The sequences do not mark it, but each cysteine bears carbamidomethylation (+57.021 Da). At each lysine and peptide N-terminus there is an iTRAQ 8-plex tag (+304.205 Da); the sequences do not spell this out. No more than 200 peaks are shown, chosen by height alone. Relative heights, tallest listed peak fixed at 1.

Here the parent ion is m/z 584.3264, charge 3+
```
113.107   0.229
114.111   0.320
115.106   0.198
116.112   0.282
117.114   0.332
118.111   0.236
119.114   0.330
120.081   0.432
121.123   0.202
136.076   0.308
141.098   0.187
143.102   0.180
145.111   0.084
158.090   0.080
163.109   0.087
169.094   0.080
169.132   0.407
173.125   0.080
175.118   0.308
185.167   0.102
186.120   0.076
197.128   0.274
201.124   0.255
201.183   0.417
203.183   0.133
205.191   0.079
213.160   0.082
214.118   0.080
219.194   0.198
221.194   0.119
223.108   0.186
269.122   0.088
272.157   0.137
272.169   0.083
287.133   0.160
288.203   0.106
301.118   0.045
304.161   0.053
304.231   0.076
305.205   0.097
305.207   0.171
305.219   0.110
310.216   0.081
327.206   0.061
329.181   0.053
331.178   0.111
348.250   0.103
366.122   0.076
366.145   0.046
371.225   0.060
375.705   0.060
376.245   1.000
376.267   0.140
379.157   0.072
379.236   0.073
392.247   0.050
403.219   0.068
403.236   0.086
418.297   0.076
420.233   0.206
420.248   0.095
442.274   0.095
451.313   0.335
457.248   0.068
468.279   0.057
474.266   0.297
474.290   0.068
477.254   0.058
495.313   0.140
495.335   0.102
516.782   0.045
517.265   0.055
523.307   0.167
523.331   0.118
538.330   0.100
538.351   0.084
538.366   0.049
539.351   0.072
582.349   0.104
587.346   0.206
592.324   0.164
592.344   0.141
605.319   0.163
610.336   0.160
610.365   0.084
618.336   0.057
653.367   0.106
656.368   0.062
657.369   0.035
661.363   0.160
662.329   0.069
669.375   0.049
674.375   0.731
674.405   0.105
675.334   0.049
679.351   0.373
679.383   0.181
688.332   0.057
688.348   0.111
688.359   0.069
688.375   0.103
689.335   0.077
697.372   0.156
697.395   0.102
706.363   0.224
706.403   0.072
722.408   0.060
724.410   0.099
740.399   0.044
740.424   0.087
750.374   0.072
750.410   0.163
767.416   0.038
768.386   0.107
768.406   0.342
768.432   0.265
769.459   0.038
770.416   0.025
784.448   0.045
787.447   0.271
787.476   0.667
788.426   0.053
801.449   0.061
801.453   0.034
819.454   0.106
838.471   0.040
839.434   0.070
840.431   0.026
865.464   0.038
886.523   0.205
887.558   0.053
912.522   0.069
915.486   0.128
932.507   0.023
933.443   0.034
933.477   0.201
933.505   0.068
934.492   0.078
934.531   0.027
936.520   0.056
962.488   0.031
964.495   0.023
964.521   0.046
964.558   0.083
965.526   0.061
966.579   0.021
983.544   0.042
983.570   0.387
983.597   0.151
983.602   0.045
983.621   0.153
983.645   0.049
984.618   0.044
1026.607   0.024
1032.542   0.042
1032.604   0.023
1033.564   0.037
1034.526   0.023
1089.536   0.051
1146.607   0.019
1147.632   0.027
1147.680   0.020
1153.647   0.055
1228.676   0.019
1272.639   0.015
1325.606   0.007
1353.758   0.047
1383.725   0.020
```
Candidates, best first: {"AFSSAPVISLAVER": "99%"}
Calculated mass: 1749.9932 Da | Mass error: -20.4 ppm | Backbone bonds with an ion: 13 of 13 | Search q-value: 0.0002 | Neutral mass: 1749.957 Da
Annotated peaks: 175.118 -> y1, 304.161 -> y2, 403.236 -> y3, 474.266 -> y4, 587.346 -> y5, 674.375 -> y6, 787.476 -> y7, 886.523 -> y8, 983.597 -> y9, 1228.676 -> y12, 688.375 -> y13^2, 376.245 -> b1, 523.307 -> b2, 610.365 -> b3, 697.372 -> b4, 768.432 -> b5, 865.464 -> b6, 964.558 -> b7, 158.090 -> y1-NH3, 287.133 -> y2-NH3, 457.248 -> y4-NH3, 656.368 -> y6-H2O, 329.181 -> y6-NH3^2, 769.459 -> y7-H2O, 770.416 -> y7-NH3, 966.579 -> y9-NH3, 592.344 -> b3-H2O, 679.383 -> b4-H2O, 750.410 -> b5-H2O, 1146.607 -> b9-H2O, 348.250 -> a1, 495.313 -> a2, 582.349 -> a3, 669.375 -> a4, 740.424 -> a5, 272.157 -> internal SLA, 310.216 -> internal PVI, 371.225 -> internal SLAV, 305.207 -> cleaved tag, 113.107 -> reporter ion, 114.111 -> reporter ion, 115.106 -> reporter ion, 116.112 -> reporter ion, 117.114 -> reporter ion, 118.111 -> reporter ion, 119.114 -> reporter ion, 121.123 -> reporter ion, 657.369 -> y6-H2O isotope

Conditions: The sample was sourced from Arachis hypogaea. Recorded for this sample: run type: fraction series; material: shell; extract: high-pH reversed-phase peptide fraction; itraq channels: mixed treatment conditions. Proteolytic enzyme: trypsin. The instrument was TripleTOF 5600.